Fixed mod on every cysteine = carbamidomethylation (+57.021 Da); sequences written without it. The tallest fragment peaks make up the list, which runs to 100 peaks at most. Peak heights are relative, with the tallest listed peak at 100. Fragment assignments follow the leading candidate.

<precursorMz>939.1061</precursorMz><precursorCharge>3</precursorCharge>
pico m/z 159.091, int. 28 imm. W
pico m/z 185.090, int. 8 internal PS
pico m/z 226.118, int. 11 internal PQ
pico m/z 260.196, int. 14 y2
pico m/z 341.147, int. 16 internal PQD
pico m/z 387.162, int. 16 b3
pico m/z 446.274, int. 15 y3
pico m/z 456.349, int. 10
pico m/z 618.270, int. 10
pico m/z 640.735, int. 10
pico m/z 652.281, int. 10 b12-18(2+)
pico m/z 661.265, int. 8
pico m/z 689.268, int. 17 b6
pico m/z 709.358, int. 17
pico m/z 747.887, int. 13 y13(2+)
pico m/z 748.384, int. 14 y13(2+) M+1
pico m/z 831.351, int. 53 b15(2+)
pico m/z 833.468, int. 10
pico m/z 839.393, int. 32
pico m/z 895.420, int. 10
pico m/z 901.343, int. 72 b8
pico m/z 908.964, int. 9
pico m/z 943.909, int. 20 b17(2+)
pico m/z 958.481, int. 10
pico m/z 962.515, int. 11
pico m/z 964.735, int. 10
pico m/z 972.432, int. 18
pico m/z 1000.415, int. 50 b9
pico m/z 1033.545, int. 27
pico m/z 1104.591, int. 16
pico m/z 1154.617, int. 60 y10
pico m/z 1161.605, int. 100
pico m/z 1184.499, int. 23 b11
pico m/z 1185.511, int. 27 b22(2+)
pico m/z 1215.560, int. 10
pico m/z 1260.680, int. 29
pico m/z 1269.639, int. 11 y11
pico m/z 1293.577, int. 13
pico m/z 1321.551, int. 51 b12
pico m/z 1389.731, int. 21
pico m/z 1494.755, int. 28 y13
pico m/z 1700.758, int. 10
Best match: RDDGNMPDVPSHPQDPQGPSLEWLK
Confidence: near certain
Modifications: none | Elemental formula: C121H183N35O41S | Explained intensity: 59% | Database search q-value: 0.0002 | Protein: NADH dehydrogenase [ubiquinone] 1 alpha subcomplex subunit 3 (NDUFA3, O95167) | Peptide ends: one end was not made by the enzyme | Residues the ladder does not order: R1-D3, G4-M6, P7-D8, P10-S11, P13-Q14, P16-Q17, G18-E22, L24-K25

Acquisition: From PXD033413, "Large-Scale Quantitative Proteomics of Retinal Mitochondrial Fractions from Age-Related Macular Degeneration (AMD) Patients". Origin (species): Homo sapiens. Sample conditions: material: retinal pigment epithelium, organelle-enriched fraction; clinical group: early AMD (Minnesota Grading System stage 2). Proteolytic enzyme: trypsin. Instrument for these spectra: Orbitrap Fusion Lumos.